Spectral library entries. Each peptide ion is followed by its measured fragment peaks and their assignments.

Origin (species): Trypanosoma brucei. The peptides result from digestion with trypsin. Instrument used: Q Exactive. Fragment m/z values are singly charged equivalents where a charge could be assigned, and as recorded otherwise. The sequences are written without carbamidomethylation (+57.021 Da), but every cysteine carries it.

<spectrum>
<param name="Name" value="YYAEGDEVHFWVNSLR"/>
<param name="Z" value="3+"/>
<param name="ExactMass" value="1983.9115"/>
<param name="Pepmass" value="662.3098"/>
<productMz>101.072 102.056 110.072 120.081 129.103 130.065 130.087 136.076 147.113 157.097 157.134 159.092 173.129 175.120 183.149 185.129 199.108 199.181 201.124 207.113 211.144 226.119 227.103 227.175 242.150 299.140 327.134 332.195 339.202 452.288 464.231 489.278 528.291 578.309 585.338 588.346 592.288 617.325 627.358 677.384 686.420 691.357 716.398 726.431 774.430 787.439 790.429 823.488 835.433 852.450 881.437 888.481 896.558 900.405 921.499 969.532 989.530 1058.555 1097.564 1122.654 1458.715 1587.751 1658.793 1821.844</productMz>
<intensity>6 7 14 20 25 5 6 100 7 8 8 7 24 16 12 7 23 6 12 8 7 10 34 5 6 57 13 7 10 7 6 8 8 7 8 8 15 10 18 10 9 27 12 7 26 9 8 42 6 9 5 8 97 7 35 6 7 38 5 44 15 10 40 7</intensity>
<annotation>"" "immonium E" "immonium H" "immonium F" "" "" "" "immonium Y" "" "" "" "immonium W" "" "y1" "" "" "" "" "" "" "" "" "" "" "" "a2" "b2" "" "" "" "" "y4" "" "" "" "y5" "" "" "" "" "" "" "" "" "y6" "" "" "" "" "" "" "" "" "" "y7" "" "" "y8" "" "" "y12" "y13" "y14" "y15"</annotation>
</spectrum>
Reliability: 0.99

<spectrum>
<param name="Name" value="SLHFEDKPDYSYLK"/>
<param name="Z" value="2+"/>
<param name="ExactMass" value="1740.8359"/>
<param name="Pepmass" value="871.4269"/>
<productMz>110.072 129.102 130.087 136.076 138.055 138.066 147.113 171.149 173.129 175.119 187.071 204.087 213.087 260.198 270.181 285.134 286.140 320.171 338.182 385.210 456.245 456.300 485.249 510.291 519.296 527.329 530.209 673.355 695.984 702.669 711.830 718.823 727.835 729.324 747.172 845.399 857.409 862.909 885.442 886.430 914.467 992.932 1013.518 1014.539 1029.504 1052.986 1072.459 1086.523 1087.513 1128.535 1187.568 1188.557 1247.580 1257.585 1286.631 1357.665 1404.656 1422.662 1541.725 1741.845 1929.951 2199.274</productMz>
<intensity>15 7 4 7 6 2 7 2 2 7 5 2 1 2 1 2 7 3 17 2 7 1 6 2 1 8 2 5 1 2 2 1 1 7 1 2 2 1 7 4 5 1 6 2 2 1 1 10 1 4 13 8 1 6 4 6 11 1 29 100 8 1</intensity>
<annotation>"immonium H" "y1-H2O" "y1-NH3" "immonium Y" "" "" "y1" "" "a2" "" "" "" "" "y2" "" "" "" "b3-H2O" "b3" "" "" "" "b4" "y4" "" "" "" "y5" "" "" "" "" "" "b6" "" "" "b7" "prec-NH3++" "y7" "" "" "" "y8" "" "" "" "" "" "" "y9" "" "" "" "y10" "" "" "y11" "" "y12" "prec" "" ""</annotation>
</spectrum>
Reliability: 0.99